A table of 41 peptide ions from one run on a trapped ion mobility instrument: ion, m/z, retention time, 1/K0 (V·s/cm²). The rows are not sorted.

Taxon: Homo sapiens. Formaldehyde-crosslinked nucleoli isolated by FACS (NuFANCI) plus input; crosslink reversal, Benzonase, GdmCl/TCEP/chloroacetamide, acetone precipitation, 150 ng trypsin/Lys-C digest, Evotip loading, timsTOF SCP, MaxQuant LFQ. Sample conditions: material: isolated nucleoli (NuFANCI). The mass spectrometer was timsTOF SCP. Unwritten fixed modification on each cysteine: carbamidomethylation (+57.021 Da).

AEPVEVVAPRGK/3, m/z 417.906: 19.3 min, 1/K0 0.738
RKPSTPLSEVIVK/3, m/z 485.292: 26.0 min, 1/K0 0.766
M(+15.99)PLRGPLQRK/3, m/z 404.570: 17.2 min, 1/K0 0.698
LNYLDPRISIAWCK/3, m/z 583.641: 43.8 min, 1/K0 0.793
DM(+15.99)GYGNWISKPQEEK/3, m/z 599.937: 27.0 min, 1/K0 0.828
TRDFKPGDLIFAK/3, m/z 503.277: 35.2 min, 1/K0 0.811
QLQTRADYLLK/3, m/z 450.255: 26.0 min, 1/K0 0.773
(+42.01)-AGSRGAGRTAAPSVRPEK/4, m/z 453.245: 12.9 min, 1/K0 0.795
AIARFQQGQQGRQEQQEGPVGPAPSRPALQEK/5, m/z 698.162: 22.5 min, 1/K0 0.966
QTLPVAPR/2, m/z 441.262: 21.3 min, 1/K0 0.790
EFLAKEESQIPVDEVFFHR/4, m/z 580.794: 45.0 min, 1/K0 0.850
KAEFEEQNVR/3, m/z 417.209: 14.0 min, 1/K0 0.717
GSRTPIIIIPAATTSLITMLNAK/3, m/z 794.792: 62.0 min, 1/K0 1.117
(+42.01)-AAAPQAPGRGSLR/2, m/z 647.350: 19.1 min, 1/K0 0.940
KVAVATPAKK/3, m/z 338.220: 11.0 min, 1/K0 0.672
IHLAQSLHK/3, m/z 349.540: 15.6 min, 1/K0 0.663
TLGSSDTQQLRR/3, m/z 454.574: 14.5 min, 1/K0 0.719
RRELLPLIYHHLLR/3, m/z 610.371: 37.2 min, 1/K0 0.896
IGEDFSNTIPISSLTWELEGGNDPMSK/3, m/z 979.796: 59.6 min, 1/K0 1.034
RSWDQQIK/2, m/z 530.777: 16.0 min, 1/K0 0.845
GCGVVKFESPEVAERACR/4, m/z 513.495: 25.8 min, 1/K0 0.813
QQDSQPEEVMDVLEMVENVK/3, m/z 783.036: 61.5 min, 1/K0 1.033
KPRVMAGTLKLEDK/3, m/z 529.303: 19.3 min, 1/K0 0.841
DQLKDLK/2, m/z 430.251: 14.6 min, 1/K0 0.785
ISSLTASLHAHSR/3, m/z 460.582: 18.9 min, 1/K0 0.755
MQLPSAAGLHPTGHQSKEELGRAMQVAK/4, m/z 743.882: 30.5 min, 1/K0 0.991
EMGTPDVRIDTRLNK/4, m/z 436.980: 27.7 min, 1/K0 0.773
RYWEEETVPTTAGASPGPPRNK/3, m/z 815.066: 25.3 min, 1/K0 1.025
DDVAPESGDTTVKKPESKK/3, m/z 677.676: 11.7 min, 1/K0 0.897
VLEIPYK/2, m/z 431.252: 31.5 min, 1/K0 0.768
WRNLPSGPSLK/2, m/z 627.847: 27.3 min, 1/K0 0.927
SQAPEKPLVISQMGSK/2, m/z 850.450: 26.8 min, 1/K0 1.061
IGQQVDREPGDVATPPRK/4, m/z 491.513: 16.7 min, 1/K0 0.803
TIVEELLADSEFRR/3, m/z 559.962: 49.3 min, 1/K0 0.837
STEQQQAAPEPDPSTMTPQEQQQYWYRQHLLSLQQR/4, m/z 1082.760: 38.4 min, 1/K0 0.964
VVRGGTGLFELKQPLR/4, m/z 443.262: 34.1 min, 1/K0 0.789
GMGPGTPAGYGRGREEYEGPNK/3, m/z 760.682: 18.0 min, 1/K0 0.911
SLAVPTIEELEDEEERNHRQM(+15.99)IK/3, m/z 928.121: 38.8 min, 1/K0 1.092
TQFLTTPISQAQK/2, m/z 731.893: 33.3 min, 1/K0 0.989
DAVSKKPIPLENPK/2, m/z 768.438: 19.3 min, 1/K0 1.042
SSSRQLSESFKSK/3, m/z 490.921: 13.1 min, 1/K0 0.767